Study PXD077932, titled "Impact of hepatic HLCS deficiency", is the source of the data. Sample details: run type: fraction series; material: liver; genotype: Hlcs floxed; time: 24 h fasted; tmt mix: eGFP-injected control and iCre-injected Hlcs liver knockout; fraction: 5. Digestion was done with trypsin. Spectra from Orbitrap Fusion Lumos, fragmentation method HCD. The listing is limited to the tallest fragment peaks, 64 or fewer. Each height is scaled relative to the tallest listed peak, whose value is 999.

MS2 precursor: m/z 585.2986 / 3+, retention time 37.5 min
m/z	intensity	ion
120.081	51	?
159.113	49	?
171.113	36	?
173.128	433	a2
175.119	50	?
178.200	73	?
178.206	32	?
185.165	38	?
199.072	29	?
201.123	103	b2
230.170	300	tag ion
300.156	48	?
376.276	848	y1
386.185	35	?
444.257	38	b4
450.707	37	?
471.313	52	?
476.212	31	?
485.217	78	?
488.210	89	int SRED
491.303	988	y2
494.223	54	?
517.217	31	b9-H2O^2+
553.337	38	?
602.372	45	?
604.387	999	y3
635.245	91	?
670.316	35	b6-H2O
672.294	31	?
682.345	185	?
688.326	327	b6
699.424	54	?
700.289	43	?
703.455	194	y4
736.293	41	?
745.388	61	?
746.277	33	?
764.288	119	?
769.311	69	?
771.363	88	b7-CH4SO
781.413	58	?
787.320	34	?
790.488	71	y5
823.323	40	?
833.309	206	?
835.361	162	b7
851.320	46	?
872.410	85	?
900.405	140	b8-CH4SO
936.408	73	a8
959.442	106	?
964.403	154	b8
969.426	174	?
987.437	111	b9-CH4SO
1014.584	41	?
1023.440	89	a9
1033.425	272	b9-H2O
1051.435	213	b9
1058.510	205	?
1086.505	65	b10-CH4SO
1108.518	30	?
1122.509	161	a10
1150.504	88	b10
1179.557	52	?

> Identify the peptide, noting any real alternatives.
SLSREDM[Oxidation]ESVLDK[TMT6plex] [99%]

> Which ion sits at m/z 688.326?
m/z: 688.326 | Ion: b6 | Description: the first 6 residues (SLSRED), charge 1+

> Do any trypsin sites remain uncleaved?
1 found, after R4.

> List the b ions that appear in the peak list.
b2, b4, b6, b7, b8, b9 and b10.

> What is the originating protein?
Signal recognition particle receptor subunit alpha (Srpra, Q9DBG7), residues 330 to 342.